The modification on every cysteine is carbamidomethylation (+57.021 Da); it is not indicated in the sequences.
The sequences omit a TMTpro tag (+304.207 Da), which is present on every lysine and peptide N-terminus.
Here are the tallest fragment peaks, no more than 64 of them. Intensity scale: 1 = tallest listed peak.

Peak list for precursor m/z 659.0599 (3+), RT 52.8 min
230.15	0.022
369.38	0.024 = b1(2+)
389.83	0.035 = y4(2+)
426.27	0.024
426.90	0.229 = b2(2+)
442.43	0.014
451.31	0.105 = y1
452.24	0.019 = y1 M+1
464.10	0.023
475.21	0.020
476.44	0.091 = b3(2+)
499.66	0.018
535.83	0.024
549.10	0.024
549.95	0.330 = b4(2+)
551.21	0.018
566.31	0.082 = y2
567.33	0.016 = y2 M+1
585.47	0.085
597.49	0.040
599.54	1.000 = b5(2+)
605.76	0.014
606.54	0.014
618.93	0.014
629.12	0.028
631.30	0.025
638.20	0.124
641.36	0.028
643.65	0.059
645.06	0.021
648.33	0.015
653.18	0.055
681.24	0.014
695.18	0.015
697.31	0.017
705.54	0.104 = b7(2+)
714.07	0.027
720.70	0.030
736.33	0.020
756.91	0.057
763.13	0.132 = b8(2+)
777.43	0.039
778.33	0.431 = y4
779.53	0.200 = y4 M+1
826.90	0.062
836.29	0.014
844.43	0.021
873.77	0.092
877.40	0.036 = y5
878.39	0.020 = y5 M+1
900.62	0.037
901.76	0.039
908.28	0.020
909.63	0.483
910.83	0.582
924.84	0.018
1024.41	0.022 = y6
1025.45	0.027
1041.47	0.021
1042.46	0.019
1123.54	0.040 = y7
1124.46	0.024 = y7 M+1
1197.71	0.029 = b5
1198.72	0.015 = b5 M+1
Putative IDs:
  KDVFVPDDK [very high, 99%]
Modifications: only the fixed ones
Chemical formula: C72[13C]21H150N14[15N]6O25
Calculated monoisotopic mass: 1974.1608 Da
Share of listed intensity explained: 56%
Protein: Myosin-7 (MYH7, P12883)
Taxon: Homo sapiens
Precursor neutral mass: 1974.158 Da

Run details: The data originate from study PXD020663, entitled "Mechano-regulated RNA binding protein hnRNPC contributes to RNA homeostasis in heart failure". This sample is of Homo sapiens origin. Digestion protease: trypsin. Precursors were fragmented using CID; instrument: Orbitrap Fusion Lumos. The fragment scans are low resolution (about ±0.5 m/z).